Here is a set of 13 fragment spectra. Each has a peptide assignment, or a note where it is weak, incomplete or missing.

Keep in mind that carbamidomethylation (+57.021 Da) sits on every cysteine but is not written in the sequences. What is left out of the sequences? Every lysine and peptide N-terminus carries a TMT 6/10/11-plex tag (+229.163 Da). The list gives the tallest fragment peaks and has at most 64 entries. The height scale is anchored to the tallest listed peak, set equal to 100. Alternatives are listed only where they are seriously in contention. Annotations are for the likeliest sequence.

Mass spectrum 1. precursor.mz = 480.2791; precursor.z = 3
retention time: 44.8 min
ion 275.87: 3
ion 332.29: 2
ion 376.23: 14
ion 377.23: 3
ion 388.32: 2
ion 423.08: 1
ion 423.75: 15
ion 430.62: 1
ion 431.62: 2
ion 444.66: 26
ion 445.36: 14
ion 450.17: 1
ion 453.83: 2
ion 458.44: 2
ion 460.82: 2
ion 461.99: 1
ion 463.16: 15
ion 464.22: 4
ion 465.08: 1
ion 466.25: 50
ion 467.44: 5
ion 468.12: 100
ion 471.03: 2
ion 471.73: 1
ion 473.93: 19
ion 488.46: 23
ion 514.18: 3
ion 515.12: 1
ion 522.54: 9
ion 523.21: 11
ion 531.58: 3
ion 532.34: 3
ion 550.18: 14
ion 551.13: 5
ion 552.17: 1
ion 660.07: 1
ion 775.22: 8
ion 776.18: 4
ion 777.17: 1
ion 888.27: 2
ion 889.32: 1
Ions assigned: 376.23: y1+, 463.16: y2+, 550.18: y3+, 275.87: y3++, 332.29: y4++, 775.22: b5+, 388.32: b5++, 444.66: b6++, 488.46: b7++, 522.54: b8-H2O++, 473.93: prec-H2O+++, 377.23: y1+ isotope, 464.22: y2+ isotope, 551.13: y3+ isotope, 776.18: b5+ isotope
Best match: ETSLDISSK selected as M+1
Probability: 99%
Precursor neutral mass: 1437.815 Da (M+1 peak)

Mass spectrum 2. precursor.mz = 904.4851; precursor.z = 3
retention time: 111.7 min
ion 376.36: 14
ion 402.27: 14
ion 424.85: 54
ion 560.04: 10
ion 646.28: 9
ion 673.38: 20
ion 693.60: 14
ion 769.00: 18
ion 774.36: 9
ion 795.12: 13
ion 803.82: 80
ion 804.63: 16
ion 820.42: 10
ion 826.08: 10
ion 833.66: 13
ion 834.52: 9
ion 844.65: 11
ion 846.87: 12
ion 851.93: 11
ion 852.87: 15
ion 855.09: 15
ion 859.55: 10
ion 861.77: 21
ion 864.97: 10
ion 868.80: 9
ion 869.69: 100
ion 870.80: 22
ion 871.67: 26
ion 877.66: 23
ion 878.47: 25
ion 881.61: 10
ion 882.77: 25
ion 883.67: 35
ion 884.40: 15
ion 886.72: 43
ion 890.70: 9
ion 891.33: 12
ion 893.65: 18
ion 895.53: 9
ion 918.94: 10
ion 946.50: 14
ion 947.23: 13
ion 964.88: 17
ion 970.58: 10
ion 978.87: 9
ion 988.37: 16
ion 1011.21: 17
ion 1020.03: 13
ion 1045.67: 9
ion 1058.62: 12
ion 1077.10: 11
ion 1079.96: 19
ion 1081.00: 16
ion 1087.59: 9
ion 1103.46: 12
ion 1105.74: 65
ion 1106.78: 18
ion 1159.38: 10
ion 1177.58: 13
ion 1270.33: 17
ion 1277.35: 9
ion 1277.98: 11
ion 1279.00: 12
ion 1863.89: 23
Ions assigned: 376.36: y1+, 424.85: y6++, 803.82: y13++, 861.77: y14++, 1020.03: y17++, 402.27: b2+, 673.38: b5+, 820.42: b6+, 891.33: b7+, 1105.74: b9+, 769.00: b13++, 1863.89: b16+, 774.36: y5-NH3+, 795.12: y13-H2O++, 1011.21: y17-H2O++, 1087.59: b9-H2O+, 946.50: y16++ or y7-NH3+, 1106.78: b9+ isotope
Best match: GDSALFAVN[+0.9840]GFNILVDGGSDRK
Probability: 85%
Precursor neutral mass: 2710.433 Da

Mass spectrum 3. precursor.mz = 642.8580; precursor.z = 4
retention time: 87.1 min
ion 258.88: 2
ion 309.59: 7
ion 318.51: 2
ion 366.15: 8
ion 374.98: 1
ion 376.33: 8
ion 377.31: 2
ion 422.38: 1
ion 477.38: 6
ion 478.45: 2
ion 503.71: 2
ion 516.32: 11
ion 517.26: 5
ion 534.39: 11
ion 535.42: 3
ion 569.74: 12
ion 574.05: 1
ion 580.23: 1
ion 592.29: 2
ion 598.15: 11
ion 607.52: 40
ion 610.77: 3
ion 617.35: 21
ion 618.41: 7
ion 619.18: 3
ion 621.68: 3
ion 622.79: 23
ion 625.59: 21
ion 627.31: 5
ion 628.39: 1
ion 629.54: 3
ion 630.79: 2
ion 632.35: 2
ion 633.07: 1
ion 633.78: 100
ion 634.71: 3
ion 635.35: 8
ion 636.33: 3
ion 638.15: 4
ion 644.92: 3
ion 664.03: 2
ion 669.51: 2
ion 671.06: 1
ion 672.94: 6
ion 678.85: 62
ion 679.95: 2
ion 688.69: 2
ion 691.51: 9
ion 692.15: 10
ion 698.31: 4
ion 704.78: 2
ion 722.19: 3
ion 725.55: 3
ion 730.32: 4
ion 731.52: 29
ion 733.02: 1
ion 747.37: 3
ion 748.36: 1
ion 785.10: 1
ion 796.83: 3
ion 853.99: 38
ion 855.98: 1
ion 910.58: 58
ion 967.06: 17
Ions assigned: 376.33: y1+, 477.38: y2+, 534.39: y3+, 635.35: y4+, 622.79: b9++, 853.99: b13++, 569.74: b13+++, 910.58: b14++, 607.52: b14+++, 967.06: b15++, 678.85: b16+++, 516.32: y3-H2O+, 617.35: y4-H2O+, 731.52: y5-NH3+ or b18+++, 377.31: y1+ isotope, 478.45: y2+ isotope, 517.26: y3-H2O+ isotope, 636.33: y4+ isotope
Best match: HSVEVQVHVMSEN[+0.9840]ILTGTK selected as M+1
Probability: 65%
Lower-ranked matches: HSVEVQVHVMSENILTGTK selected as M+2 - 20%
Either deamidation, or the instrument picked a heavier isotope.
Precursor neutral mass: 2567.403 Da (M+1 peak)

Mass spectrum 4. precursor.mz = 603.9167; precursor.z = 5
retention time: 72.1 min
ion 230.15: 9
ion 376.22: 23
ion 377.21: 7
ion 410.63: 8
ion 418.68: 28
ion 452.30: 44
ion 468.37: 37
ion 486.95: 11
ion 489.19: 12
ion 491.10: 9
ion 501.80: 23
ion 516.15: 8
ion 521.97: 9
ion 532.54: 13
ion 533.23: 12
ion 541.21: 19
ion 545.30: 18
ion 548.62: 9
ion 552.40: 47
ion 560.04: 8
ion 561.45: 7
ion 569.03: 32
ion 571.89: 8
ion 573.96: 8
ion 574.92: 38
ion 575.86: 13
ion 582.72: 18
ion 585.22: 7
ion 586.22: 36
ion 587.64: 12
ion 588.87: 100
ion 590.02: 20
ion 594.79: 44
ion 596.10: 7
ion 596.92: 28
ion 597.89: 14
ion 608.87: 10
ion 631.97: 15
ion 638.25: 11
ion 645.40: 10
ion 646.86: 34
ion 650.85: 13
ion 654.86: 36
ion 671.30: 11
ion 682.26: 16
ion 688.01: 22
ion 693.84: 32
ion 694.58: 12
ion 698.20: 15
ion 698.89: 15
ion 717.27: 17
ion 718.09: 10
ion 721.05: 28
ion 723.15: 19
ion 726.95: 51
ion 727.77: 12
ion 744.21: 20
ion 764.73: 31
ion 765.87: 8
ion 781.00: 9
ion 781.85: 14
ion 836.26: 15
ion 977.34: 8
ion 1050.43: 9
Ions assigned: 376.22: y1+, 452.30: y6++, 501.80: y7++, 552.40: y8++, 608.87: y9++, 781.85: y13++, 521.97: y13+++, 764.73: y19+++, 836.26: b5+, 726.95: b10++ or y18+++, 377.21: y1+ isotope
Best match: ENSYIVEDICSGSDLTVINSGRK selected as M+1
Probability: 99%
Precursor neutral mass: 3014.547 Da (M+1 peak)

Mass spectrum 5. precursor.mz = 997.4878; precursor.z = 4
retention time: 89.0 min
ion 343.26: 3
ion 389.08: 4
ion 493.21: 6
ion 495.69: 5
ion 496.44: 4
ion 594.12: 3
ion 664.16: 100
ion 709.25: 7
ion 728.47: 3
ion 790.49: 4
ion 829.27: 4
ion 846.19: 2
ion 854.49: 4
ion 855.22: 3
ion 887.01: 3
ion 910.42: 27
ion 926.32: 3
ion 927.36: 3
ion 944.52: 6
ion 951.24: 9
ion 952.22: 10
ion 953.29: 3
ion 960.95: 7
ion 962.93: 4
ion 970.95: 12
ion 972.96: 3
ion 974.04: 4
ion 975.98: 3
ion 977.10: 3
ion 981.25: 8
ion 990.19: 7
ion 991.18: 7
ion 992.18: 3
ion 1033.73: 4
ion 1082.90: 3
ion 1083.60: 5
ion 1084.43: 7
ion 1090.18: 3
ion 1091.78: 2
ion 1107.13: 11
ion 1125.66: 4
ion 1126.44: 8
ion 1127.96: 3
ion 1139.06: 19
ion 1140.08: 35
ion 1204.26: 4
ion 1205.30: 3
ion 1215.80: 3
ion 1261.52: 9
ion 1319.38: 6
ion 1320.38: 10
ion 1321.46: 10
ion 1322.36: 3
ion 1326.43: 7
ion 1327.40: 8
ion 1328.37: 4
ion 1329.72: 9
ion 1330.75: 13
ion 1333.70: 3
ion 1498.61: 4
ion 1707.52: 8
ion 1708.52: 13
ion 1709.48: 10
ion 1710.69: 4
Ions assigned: 990.19: y10+, 495.69: y10++, 1326.43: y14+, 664.16: y14++, 910.42: y19++, 1139.06: y23++, 926.32: b7+, 1204.26: b9+, 1319.38: b10+, 1707.52: b13+, 1329.72: b22++, 951.24: y20-H2O++, 1320.38: b22-H2O++, 1205.30: b9+ isotope, 1327.40: y14+ isotope
Best match: LPGSDNLYDDPYQPEMTPGPLQPPAAPPTSTSSSAR selected as M+3
Probability: 90%
Precursor neutral mass: 3985.922 Da (M+3 peak)

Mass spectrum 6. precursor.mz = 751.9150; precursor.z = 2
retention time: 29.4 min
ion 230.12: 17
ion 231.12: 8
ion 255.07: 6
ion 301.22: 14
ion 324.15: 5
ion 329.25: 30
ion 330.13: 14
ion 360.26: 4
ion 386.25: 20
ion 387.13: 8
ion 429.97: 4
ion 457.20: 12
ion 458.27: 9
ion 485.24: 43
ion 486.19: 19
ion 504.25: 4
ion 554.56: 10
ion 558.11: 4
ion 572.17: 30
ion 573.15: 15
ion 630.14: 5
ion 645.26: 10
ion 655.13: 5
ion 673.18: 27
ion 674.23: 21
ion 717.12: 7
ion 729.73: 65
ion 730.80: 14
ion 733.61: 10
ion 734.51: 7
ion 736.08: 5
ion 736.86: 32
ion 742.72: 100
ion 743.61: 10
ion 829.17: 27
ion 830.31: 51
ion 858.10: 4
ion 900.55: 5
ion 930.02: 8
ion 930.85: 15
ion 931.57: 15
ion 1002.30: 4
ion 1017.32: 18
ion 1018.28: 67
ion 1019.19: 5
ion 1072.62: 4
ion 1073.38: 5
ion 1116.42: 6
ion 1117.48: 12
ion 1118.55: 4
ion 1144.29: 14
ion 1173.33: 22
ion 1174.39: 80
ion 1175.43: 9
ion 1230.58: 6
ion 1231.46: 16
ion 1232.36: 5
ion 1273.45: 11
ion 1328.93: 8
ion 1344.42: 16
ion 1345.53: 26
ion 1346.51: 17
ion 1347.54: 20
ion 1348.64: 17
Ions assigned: 429.97: y4+, 558.11: y6+, 829.17: y9+, 1017.32: y11+, 1116.42: y12+, 1173.33: y13+, 329.25: b1+, 386.25: b2+, 485.24: b3+, 572.17: b4+, 673.18: b5+, 1072.62: b10+, 1230.58: b12+, 255.07: y2-NH3+, 655.13: b5-H2O+, 301.22: a1+, 457.20: a3+, 645.26: y7+ or a5+, 742.72: prec-H2O++, 486.19: b3+ isotope
Best match: VGVSTPSSGAASPR selected as M+1
Probability: 99%
Precursor neutral mass: 1501.815 Da (M+1 peak)

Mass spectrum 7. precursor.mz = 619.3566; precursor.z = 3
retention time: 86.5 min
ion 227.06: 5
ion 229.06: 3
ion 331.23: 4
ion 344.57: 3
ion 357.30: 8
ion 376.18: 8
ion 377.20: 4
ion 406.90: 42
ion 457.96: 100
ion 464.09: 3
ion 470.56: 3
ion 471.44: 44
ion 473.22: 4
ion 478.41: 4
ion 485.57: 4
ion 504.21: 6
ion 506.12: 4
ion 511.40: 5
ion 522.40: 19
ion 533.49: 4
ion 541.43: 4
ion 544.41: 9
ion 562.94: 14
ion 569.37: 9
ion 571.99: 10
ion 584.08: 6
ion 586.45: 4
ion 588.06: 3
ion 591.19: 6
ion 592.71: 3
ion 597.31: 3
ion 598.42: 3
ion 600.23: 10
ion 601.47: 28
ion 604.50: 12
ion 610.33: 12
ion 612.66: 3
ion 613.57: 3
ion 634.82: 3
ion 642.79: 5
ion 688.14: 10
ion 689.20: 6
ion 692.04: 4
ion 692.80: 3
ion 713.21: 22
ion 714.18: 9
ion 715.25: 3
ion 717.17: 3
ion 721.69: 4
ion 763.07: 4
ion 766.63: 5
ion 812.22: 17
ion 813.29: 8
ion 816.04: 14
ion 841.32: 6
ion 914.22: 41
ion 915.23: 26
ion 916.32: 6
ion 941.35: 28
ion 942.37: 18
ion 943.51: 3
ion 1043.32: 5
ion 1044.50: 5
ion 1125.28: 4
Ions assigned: 591.19: y5+, 688.14: y6+, 914.22: y8+, 457.96: y8++, 1043.32: y9+, 522.40: y9++, 600.23: b3+, 713.21: b4+, 812.22: b5+, 406.90: b5++, 941.35: b6+, 471.44: b6++, 584.08: b8++, 562.94: y10-H2O++ or y10-NH3++, 571.99: y10++ or a3+, 714.18: b4+ isotope, 813.29: b5+ isotope, 915.23: y8+ isotope, 942.37: b6+ isotope
Best match: QEILVEPEPLFGVR selected as M+1
Probability: 99%
Precursor neutral mass: 1855.048 Da (M+1 peak)

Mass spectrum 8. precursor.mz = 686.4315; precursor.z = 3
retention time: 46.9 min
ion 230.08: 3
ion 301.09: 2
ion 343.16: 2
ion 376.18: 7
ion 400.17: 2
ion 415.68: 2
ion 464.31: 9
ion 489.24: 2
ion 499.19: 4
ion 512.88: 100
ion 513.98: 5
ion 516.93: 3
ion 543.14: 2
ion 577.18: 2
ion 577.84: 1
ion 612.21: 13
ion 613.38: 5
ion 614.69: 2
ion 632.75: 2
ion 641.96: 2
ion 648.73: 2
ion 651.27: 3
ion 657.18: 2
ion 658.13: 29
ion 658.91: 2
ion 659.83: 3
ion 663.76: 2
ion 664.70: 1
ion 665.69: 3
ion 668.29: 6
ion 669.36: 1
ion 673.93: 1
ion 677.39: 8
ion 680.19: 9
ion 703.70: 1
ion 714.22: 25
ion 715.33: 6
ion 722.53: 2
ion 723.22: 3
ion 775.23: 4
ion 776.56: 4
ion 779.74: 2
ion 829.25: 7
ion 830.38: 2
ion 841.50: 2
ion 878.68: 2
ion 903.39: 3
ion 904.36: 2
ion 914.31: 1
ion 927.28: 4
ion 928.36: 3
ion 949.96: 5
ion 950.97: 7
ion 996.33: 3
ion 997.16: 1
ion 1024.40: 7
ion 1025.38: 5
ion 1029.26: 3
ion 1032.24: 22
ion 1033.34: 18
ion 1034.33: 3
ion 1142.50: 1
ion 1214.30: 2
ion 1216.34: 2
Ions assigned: 376.18: y1+, 415.68: y3++, 927.28: y4+, 464.31: y4++, 1024.40: y5+, 512.88: y5++, 577.18: y6++, 400.17: b2+, 499.19: b3+, 612.21: b4+, 775.23: b5+, 903.39: b6+, 1032.24: b7+, 714.22: y8-NH3++ or y8-H2O++, 680.19: prec-H2O+++, 613.38: b4+ isotope, 904.36: b6+ isotope, 1025.38: y5+ isotope, 1033.34: b7+ isotope
Best match: AVVIYQEPPPKK selected as M+1
Probability: 99%
Precursor neutral mass: 2056.273 Da (M+1 peak)

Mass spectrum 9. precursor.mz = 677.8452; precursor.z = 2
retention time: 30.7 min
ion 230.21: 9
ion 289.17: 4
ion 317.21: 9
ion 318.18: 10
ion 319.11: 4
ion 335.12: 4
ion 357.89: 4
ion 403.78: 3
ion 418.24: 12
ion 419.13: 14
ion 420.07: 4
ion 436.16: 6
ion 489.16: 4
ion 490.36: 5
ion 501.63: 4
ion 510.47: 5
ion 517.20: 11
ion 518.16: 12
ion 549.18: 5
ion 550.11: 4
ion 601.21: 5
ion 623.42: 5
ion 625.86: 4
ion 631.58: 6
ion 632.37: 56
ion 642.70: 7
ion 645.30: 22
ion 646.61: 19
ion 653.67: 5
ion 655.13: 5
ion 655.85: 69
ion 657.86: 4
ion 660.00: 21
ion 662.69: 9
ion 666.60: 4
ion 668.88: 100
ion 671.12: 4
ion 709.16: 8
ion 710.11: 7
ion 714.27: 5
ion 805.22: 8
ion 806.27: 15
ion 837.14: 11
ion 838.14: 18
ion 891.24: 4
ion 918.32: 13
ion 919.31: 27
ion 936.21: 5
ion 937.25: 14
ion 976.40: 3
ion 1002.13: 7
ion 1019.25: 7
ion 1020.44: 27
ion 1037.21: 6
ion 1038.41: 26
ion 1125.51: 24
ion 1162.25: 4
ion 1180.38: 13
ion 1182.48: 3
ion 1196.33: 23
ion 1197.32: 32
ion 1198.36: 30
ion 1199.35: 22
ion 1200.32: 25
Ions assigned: 335.12: y2+, 436.16: y3+, 549.18: y4+, 709.16: y5+, 837.14: y6+, 936.21: y7+, 317.21: b1+, 418.24: b2+, 517.20: b3+, 645.30: b4+, 805.22: b5+, 918.32: b6+, 919.31: y7-NH3+, 1020.44: y8-NH3+, 289.17: a1+, 489.16: a3+, 419.13: y6++ or y3-NH3+
Best match: STVQCLTCR selected as M+1
Probability: 95%
Precursor neutral mass: 1353.676 Da (M+1 peak)

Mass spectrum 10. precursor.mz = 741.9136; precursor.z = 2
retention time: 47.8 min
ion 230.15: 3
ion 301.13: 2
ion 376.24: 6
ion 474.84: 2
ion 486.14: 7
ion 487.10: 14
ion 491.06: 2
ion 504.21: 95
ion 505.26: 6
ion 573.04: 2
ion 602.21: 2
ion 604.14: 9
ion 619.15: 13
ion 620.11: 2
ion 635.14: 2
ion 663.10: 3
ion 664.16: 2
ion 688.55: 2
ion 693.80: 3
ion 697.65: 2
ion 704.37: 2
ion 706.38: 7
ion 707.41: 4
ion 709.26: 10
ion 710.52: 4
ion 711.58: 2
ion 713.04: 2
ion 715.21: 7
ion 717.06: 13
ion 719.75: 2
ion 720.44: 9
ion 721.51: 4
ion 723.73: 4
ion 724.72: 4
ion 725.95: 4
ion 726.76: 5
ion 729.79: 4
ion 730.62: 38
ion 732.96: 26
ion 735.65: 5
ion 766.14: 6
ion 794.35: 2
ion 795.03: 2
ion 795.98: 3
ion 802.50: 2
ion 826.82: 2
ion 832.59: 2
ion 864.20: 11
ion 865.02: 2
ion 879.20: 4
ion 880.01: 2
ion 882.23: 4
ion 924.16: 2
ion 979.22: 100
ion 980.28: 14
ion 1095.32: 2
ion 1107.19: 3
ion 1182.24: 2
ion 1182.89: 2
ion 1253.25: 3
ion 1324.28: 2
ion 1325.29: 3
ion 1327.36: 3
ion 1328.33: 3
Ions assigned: 376.24: y1+, 504.21: y2+, 619.15: y3+, 766.14: y4+, 879.20: y5+, 1095.32: y7+, 604.14: b4+, 717.06: b5+, 864.20: b6+, 979.22: b7+, 1107.19: b8+, 486.14: y2-H2O+, 487.10: y2-NH3+, 732.96: prec-H2O++, 505.26: y2+ isotope, 620.11: y3+ isotope, 865.02: b6+ isotope, 880.01: y5+ isotope, 980.28: b7+ isotope
Best match: ASSELFN[+0.9840]QK
Probability: 99%
Precursor neutral mass: 1481.813 Da

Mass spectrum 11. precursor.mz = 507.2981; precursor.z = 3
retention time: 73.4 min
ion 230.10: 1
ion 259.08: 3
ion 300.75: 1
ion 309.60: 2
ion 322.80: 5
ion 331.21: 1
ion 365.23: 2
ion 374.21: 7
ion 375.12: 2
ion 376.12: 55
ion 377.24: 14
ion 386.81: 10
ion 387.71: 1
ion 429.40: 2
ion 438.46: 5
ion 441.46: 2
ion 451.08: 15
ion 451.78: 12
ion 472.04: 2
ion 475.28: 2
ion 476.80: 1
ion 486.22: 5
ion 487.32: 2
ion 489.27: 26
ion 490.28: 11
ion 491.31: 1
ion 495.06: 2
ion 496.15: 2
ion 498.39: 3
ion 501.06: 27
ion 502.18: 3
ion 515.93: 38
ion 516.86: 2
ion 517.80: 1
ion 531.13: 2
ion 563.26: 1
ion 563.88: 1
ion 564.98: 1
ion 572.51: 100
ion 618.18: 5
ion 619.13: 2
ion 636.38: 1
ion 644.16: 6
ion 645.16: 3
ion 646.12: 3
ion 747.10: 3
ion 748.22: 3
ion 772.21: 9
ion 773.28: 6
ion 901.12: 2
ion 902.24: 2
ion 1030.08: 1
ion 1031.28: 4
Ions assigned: 376.12: y1+, 489.27: y2+, 618.18: y3+, 374.21: y4++, 531.13: b3+, 644.16: b4+, 772.21: b5+, 386.81: b5++, 451.08: b6++, 515.93: b7++, 572.51: b8++, 501.06: prec-H2O+++, 377.24: y1+ isotope, 490.28: y2+ isotope, 619.13: y3+ isotope, 645.16: b4+ isotope
Best match: TEALQEELK selected as M+1
Probability: 90%
Lower-ranked matches: LMAVEEELK - 5%
More than one peptide fits the precursor and some of the fragments.
Precursor neutral mass: 1518.872 Da (M+1 peak)

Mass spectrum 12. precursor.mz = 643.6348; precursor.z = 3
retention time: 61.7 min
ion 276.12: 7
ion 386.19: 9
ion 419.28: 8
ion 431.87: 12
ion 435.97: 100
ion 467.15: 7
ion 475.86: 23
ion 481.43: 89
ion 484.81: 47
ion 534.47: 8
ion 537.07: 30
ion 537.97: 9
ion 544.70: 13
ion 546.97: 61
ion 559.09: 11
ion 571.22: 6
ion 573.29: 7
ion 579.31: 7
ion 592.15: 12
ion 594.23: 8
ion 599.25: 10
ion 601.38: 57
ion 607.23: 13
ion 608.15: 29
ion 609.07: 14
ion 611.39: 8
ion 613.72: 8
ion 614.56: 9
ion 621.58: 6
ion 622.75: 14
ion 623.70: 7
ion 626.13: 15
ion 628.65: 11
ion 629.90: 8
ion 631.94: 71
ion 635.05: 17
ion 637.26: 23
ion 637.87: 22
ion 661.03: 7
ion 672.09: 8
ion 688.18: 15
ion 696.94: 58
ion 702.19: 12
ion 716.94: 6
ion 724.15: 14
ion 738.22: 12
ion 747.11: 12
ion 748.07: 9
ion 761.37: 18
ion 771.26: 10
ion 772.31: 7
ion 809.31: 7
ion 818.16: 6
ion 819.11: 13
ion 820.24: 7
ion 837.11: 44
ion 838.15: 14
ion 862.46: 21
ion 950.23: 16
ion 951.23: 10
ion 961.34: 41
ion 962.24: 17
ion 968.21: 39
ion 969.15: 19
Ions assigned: 276.12: y2+, 435.97: y3+, 537.07: y4+, 608.15: y5+, 837.11: y7+, 419.28: y7++, 968.21: y8+, 484.81: y8++, 614.56: y10++, 573.29: b3+, 702.19: b4+, 961.34: b6+, 546.97: b7++, 696.94: b10++, 747.11: b11++, 738.22: b11-H2O++, 818.16: b12-H2O++, 537.97: y4+ isotope, 609.07: y5+ isotope, 838.15: y7+ isotope, 962.24: b6+ isotope, 969.15: y8+ isotope
Best match: MIVECVMNN[+0.9840]ATCTR
Probability: 60%
Lower-ranked matches: MIVECVMN[+0.9840]NATCTR - 25%
The doubt is over which residue is modified.
Precursor neutral mass: 1927.883 Da

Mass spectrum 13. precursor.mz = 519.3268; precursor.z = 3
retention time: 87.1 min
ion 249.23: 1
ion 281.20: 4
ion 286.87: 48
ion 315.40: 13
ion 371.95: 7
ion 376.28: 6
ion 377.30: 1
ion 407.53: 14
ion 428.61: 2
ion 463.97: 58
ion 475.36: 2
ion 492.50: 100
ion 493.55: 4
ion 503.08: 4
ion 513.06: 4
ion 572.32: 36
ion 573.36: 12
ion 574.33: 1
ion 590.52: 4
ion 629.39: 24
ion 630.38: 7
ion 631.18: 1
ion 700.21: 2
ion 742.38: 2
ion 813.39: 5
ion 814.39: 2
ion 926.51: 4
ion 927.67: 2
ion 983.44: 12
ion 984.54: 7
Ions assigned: 376.28: y1+, 475.36: y2+, 572.32: y3+, 286.87: y3++, 629.39: y4+, 315.40: y4++, 742.38: y5+, 371.95: y5++, 813.39: b6+, 407.53: b6++, 926.51: b7+, 463.97: b7++, 983.44: b8+, 492.50: b8++, 590.52: b10++, 377.30: y1+ isotope, 573.36: y3+ isotope, 630.38: y4+ isotope, 814.39: b6+ isotope, 927.67: b7+ isotope, 984.54: b8+ isotope
Best match: DQGAVLLGPVK selected as M+1
Probability: 99%
Precursor neutral mass: 1554.959 Da (M+1 peak)

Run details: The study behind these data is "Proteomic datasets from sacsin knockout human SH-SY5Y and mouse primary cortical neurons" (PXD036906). The sample was sourced from Mus musculus. Digestion enzyme: trypsin. Fragmented using CID. Fragment m/z values are accurate only to about 0.5.